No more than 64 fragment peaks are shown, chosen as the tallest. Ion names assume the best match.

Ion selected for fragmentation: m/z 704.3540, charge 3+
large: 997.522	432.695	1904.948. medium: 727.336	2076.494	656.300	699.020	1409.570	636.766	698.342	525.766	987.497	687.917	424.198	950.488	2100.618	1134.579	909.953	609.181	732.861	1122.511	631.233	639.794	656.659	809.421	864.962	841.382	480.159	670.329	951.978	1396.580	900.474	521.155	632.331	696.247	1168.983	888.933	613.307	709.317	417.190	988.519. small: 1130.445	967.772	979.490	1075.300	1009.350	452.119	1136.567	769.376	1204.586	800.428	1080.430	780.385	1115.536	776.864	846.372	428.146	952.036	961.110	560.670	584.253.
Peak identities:
* 417.190 = y3-NH3+
* 432.695 = b9++
* 613.307 = y5-NH3+
* 670.329 = b13++
* 698.342 = precursor-H2O+++
* 709.317 = b8-H2O+
* 727.336 = b8+
* 732.861 = b15-NH3++
* 846.372 = b9-H2O+
* 864.962 = y16++
* 900.474 = y8+
* 951.978 = y18++
* 987.497 = y19++
* 997.522 = y9+
* 1134.579 = y10+
Candidate sequences:
#1 HASSGSTVHIHPQAAPVVC[+57.0215]R | 0.90
Matched intensity: 36% | Bonds covered: 9 of 19 | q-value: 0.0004 | Taxon: Mus musculus | Neutral mass: 2110.040 Da | Residues whose order the peaks leave open: G5-V8, A14-R20

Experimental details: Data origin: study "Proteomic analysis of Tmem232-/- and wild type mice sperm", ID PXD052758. Taxonomy: Mus musculus. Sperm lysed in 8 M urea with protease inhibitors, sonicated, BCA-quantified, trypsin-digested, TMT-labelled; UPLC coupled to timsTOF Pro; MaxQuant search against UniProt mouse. Conditions of this sample: material: sperm from caudal epididymis; time: 8 weeks old; multiplexed genotypes: Tmem232 knockout and wild type. Cleavage enzyme: trypsin. Instrument: timsTOF Pro. Peaks come from MaxQuant's processed lists, in which most multiply charged fragments are given as 1+.